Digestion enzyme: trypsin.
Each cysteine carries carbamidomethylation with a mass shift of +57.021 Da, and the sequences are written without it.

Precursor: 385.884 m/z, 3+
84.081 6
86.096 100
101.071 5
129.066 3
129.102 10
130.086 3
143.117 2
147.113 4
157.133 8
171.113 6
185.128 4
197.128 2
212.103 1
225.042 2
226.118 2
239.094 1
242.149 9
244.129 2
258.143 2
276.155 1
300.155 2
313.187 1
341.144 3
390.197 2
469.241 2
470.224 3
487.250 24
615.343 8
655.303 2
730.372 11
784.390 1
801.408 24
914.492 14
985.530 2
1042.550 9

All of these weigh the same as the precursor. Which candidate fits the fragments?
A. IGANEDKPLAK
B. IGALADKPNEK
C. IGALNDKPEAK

Choice B, IGALADKPNEK.

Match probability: 0.99
Fragment matches: 147.113 (y1) | 276.155 (y2) | 390.197 (y3) | 487.250 (y4) | 244.129 (y4²⁺) | 615.343 (y5) | 730.372 (y6) | 801.408 (y7) | 914.492 (y8) | 985.530 (y9) | 1042.550 (y10) | 171.113 (b2) | 242.149 (b3) | 129.102 (y1-H2O) | 130.086 (y1-NH3) | 258.143 (y2-H2O) | 469.241 (y4-H2O) | 470.224 (y4-NH3) | 143.117 (a2) | 101.071 (internal GA-CO) | 129.066 (internal GA) | 157.133 (internal AL-CO) | 185.128 (internal AL) | 212.103 (internal PN) | 300.155 (internal LAD) | 313.187 (internal GALA) | 341.144 (internal PNE) | 84.081 (K-NH3 immonium) | 86.096 (L/I immonium)